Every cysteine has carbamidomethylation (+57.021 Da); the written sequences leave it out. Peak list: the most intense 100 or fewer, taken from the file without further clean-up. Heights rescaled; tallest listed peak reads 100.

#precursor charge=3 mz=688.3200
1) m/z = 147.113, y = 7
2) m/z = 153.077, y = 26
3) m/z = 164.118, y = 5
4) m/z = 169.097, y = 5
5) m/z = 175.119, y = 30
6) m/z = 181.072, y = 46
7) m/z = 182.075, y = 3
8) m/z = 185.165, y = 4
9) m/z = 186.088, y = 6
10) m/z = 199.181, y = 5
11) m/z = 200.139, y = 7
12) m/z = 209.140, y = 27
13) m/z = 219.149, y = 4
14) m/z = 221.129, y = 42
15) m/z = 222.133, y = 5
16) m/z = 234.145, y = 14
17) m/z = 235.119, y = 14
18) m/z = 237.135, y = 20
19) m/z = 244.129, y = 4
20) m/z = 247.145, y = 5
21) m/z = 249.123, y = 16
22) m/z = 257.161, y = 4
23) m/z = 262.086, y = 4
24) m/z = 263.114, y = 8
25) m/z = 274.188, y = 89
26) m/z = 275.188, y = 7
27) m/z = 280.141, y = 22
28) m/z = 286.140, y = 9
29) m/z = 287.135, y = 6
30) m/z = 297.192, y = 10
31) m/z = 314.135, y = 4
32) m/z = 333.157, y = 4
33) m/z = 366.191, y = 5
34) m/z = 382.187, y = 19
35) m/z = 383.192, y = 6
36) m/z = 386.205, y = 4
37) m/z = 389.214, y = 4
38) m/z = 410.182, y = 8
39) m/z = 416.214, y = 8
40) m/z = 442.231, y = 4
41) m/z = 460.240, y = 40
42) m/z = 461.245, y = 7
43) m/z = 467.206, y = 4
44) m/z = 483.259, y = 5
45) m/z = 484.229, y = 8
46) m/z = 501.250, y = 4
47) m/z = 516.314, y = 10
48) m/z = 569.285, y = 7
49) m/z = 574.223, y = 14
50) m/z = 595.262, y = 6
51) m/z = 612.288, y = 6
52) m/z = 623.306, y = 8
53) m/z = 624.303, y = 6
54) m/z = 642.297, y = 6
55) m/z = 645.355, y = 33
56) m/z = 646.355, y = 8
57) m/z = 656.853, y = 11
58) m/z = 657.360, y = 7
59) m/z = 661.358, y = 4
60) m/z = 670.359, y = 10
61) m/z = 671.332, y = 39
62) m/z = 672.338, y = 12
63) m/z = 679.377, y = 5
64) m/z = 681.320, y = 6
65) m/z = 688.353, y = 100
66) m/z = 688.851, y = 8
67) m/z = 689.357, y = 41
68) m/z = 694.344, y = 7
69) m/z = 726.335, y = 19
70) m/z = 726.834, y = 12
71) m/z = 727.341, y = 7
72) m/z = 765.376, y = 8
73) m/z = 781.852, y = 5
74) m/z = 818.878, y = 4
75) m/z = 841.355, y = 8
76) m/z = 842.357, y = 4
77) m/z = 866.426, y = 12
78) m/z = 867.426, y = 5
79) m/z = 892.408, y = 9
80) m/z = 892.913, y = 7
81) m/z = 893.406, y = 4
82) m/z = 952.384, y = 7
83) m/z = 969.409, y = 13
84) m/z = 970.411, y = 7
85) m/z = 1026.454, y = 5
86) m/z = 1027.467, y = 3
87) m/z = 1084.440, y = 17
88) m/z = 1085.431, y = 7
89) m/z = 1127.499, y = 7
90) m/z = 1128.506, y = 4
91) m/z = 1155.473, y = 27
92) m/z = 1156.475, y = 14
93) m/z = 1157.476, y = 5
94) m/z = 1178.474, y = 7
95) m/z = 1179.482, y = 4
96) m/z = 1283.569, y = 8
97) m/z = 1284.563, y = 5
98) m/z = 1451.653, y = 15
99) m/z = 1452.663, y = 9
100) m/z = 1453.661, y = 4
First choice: (carb)-HVFGQPAKADQCYEDVR [0.99]
Monoisotopic mass: 2061.9327 Da
Source protein: Coronin-1A (CORO1A, P31146)
Position in protein: 13-29
Observed mass: 2061.938 Da
Peak labels: 153.077 [a1]; 169.097 [internal-PA]; 175.119 [y1]; 181.072 [b1]; 182.075 [b1 13C]; 186.088 [internal-GQ]; 200.139 [internal-AK]; 219.149 [internal-VF-CO]; 247.145 [internal-VF]; 257.161 [y2-NH3]; 274.188 [y2]; 280.141 [b2]; 297.192 [internal-PAK]; 333.157 [internal-FGQ]; 386.205 [internal-AKAD]; 389.214 [y3]; 483.259 [internal-PAKAD]; 484.229 [b4]; 595.262 [b5-NH3]; 612.288 [b5]; 681.320 [y5]; 726.335 [y12++]; 726.834 [y12++ 13C]; 727.341 [y12++ 13C2]; 781.852 [y13-NH3++]; 818.878 [y14++]; 841.355 [y6]; 842.357 [y6 13C]; 892.408 [y15++]; 892.913 [y15++ 13C]; 952.384 [y7-NH3]; 969.409 [y7]; 970.411 [y7 13C]; 1084.440 [y8]; 1155.473 [y9]; 1156.475 [y9 13C]; 1157.476 [y9 13C2]; 1283.569 [y10]; 1284.563 [y10 13C]; 1451.653 [y12]; 1452.663 [y12 13C]; 1453.661 [y12 13C2]

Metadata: The origin of the sample is Homo sapiens. Sample conditions: material: lung tissue; clinical group: lung squamous cell carcinoma tumor; method: label-free LC-MS/MS, Q Exactive, basic reversed-phase fractionation; fraction: bRPLC fraction 06. Digest: trypsin. These are HCD spectra.